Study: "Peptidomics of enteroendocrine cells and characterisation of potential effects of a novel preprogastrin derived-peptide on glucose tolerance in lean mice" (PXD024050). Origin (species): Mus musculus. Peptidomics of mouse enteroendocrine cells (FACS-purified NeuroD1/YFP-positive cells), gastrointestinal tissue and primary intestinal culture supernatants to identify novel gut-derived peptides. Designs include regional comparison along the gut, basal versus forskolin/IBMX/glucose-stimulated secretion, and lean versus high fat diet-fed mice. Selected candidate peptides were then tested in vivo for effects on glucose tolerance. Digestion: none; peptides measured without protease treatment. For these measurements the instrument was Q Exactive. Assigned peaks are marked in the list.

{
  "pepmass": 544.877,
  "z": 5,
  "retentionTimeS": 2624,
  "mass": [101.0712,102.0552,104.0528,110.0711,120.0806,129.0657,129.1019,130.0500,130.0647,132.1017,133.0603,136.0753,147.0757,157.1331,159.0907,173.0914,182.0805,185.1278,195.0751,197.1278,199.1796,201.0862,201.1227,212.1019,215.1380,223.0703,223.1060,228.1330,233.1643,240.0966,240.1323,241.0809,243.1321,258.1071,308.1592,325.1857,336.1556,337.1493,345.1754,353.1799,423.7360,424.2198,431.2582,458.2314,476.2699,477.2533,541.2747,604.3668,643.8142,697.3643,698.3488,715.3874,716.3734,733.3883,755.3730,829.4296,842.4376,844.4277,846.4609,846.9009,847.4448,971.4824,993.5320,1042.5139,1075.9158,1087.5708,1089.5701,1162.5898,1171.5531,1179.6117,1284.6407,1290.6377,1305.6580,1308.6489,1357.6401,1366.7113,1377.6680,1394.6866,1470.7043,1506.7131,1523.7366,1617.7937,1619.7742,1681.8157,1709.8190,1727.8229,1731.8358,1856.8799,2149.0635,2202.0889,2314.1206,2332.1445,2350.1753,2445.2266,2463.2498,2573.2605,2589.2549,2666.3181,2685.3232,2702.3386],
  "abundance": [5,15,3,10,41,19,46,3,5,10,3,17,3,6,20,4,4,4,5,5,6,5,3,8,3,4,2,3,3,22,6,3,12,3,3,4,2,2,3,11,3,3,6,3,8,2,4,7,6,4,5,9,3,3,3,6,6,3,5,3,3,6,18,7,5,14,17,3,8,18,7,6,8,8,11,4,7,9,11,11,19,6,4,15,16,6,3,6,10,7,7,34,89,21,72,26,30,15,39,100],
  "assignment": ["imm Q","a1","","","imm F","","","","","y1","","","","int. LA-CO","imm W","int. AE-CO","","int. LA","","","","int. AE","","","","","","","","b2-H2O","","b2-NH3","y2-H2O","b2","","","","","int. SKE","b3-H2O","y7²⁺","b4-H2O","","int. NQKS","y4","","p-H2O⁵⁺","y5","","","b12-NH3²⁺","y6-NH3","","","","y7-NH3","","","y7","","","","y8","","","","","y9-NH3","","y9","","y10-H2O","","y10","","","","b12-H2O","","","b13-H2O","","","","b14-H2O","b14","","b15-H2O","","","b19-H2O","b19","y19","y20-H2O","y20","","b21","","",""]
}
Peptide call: EQLAEKNRKDAEEWFNQKSKEL - 90%
Calculated monoisotopic mass: 2719.3566 Da | Source protein: Keratin, type I cytoskeletal 10 (Krt10, P02535) | Organism: Mus musculus | Neutral mass: 2719.349 Da | Residues the ladder does not order: E1-Q2, A4-E12, N16-Q17, K20-E21